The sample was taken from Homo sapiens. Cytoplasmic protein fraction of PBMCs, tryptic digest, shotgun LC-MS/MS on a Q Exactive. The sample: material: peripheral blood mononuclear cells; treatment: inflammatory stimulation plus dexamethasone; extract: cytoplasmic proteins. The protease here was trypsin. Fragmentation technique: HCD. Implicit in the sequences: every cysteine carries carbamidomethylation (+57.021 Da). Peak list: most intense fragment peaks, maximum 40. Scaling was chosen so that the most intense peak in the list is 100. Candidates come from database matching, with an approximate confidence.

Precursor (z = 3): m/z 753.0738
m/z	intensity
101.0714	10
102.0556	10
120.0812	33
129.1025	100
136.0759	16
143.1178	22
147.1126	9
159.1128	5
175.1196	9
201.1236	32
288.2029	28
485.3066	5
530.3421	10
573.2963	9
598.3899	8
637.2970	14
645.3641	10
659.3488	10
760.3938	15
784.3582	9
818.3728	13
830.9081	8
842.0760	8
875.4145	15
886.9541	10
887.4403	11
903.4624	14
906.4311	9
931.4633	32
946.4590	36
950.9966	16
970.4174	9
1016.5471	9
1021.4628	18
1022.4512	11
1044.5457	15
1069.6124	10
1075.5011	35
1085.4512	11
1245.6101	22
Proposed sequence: DIKKILDSVGIEADDDRLNK
Match confidence: 99%
Mods: none
Error: +1.5 ppm
Cleavages seen: 12 of 19
Protein match: Large ribosomal subunit protein P2 (RPLP2, P05387)
Residues: 22-41
Taxon: Homo sapiens
Observed mass: 2256.200 Da
Order not shown by the fragments: D1-K3, L6-V9, R17-N19
Fragment assignments:
101.0714	10	unassigned
102.0556	10	Imm-E
120.0812	33	unassigned
129.1025	100	y1-H2O
136.0759	16	unassigned
143.1178	22	unassigned
147.1126	9	y1
159.1128	5	unassigned
175.1196	9	unassigned
201.1236	32	a2
288.2029	28	unassigned
485.3066	5	b4
530.3421	10	y4
573.2963	9	unassigned
598.3899	8	b5
637.2970	14	unassigned
645.3641	10	y5
659.3488	10	unassigned
760.3938	15	y6
784.3582	9	unassigned
818.3728	13	unassigned
830.9081	8	unassigned
842.0760	8	unassigned
875.4145	15	y7
886.9541	10	y16^2
887.4403	11	unassigned
903.4624	14	unassigned
906.4311	9	unassigned
931.4633	32	unassigned
946.4590	36	y8
950.9966	16	y17^2
970.4174	9	unassigned
1016.5471	9	unassigned
1021.4628	18	unassigned
1022.4512	11	unassigned
1044.5457	15	unassigned
1069.6124	10	b10
1075.5011	35	y9
1085.4512	11	unassigned
1245.6101	22	y11